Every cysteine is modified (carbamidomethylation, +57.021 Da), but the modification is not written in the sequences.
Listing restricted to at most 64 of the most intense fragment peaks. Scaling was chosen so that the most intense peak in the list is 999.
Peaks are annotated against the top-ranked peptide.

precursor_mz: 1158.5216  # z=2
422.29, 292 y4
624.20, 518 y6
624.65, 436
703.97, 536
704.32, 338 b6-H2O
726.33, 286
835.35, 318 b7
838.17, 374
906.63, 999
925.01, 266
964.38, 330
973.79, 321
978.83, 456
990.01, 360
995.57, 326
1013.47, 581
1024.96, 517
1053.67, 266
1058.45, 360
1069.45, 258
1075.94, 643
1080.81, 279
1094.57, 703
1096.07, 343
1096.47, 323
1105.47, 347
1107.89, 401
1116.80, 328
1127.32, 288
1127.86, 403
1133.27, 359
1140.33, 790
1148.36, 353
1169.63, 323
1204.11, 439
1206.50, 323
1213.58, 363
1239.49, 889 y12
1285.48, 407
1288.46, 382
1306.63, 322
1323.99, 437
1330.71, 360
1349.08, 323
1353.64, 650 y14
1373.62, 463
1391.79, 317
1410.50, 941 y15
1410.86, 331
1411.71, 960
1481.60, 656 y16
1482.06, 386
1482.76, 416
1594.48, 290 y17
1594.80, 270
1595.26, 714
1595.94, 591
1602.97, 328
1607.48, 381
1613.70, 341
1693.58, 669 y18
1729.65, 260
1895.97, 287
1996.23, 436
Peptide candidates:
  SDCPYVIAGGGQDAMAVTTTSSK, fairly confident, 90%
Mods: only the fixed ones; Formula: C95H154N26O37S2; Bond coverage: 8 of 22; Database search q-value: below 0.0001; From protein: Eukaryotic translation initiation factor 3 subunit I (AB1Y20_000857, A0AB34KBL3)

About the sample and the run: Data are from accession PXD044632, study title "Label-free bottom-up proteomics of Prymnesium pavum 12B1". The sample derives from Prymnesium parvum. Sample conditions: strain: 12B1; material: lyophilized cell pellet; extract: tryptic peptides (urea/SDS lysate). Protein cleavage by trypsin. The peptide ions were fragmented by CID; the mass spectrometer was Orbitrap Fusion. Fragment m/z values are accurate only to about 0.5.